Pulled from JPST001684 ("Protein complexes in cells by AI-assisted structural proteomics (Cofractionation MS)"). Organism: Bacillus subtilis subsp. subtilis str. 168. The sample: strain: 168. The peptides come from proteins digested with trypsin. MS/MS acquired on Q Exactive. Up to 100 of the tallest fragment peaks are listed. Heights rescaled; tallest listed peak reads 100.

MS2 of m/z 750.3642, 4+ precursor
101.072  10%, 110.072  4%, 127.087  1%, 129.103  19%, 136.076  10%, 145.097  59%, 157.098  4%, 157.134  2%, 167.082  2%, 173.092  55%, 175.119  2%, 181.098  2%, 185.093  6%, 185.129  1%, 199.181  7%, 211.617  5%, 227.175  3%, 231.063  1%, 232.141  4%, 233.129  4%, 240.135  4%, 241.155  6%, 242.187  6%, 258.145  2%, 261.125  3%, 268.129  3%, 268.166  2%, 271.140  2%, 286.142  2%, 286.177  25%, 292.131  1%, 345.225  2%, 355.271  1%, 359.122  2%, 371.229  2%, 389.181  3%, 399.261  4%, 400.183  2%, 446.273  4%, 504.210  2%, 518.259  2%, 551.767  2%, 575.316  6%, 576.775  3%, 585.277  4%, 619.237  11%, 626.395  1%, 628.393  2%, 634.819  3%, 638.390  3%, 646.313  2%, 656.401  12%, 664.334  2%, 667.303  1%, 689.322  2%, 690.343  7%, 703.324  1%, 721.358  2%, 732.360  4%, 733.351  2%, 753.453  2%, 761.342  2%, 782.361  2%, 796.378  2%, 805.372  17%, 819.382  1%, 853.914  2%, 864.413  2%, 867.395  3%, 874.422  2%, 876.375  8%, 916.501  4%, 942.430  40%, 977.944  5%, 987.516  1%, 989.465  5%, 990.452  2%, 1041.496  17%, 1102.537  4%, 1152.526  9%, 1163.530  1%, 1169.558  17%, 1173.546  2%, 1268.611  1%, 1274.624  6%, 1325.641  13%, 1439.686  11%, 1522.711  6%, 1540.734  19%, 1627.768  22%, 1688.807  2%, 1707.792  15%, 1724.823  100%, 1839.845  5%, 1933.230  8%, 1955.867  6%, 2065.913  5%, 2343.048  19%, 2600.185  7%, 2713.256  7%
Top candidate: TALLKEPYQDDPSTNGVQVHDDETLGR
Certainty: 0.99
Modifications: none
Calculated mass: 2997.4316 Da
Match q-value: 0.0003
From protein: Putative amidohydrolase YtcJ (ytcJ, O34355)
Observed mass: 2997.428 Da
Stretches of unproven order: T1-A2, K5-E6, Y8-Q9
Identified fragments: 101.072 = Q immonium; 110.072 = H immonium; 129.103 = internal GV-CO; 136.076 = Y immonium; 145.097 = a(2)+; 157.098 = internal GV; 157.134 = internal AL-CO; 167.082 = internal PS-H2O; 173.092 = b(2)+; 175.119 = y(1)+; 185.093 = internal PS; 185.129 = internal AL; 199.181 = internal LL-CO; 227.175 = internal LL; 231.063 = internal DD; 232.141 = y(2)+; 233.129 = internal PY-CO; 240.135 = internal KE-H2O; 242.187 = internal LK; 258.145 = internal KE; 261.125 = internal PY; 268.129 = internal PST-H2O; 268.166 = b(3)-H2O+; 271.140 = internal NGV; 286.142 = internal PST; 286.177 = b(3)+; 292.131 = internal YQ; 345.225 = y(3)+; 355.271 = internal LLK; 359.122 = internal QDD; 371.229 = internal LKE; 389.181 = internal PYQ; 399.261 = b(4)+; 400.183 = internal PSTN; 446.273 = y(4)+; 504.210 = internal PYQD; 518.259 = internal KEPY; 575.316 = y(5)+; 576.775 = y(10)-NH3++; 585.277 = y(10)++; 619.237 = internal PYQDD; 634.819 = y(11)++; 638.390 = b(6)-H2O+; 656.401 = b(6)+; 690.343 = y(6)+; 753.453 = b(7)+; 805.372 = y(7)+; 853.914 = y(16)-H2O++; 867.395 = y(23)+++; 942.430 = y(8)+; 977.944 = y(18)++; 1041.496 = y(9)+; 1152.526 = y(10)-NH3+; 1169.558 = y(10)+; 1268.611 = y(11)+; 1274.624 = b(11)+; 1325.641 = y(12)+; 1439.686 = y(13)+; 1522.711 = y(14)-H2O+; 1540.734 = y(14)+; 1627.768 = y(15)+; 1707.792 = y(16)-NH3+; 1724.823 = y(16)+; 1839.845 = y(17)+; 2065.913 = y(19)-NH3+; 2343.048 = y(21)+; 2600.185 = y(23)+; 2713.256 = y(24)+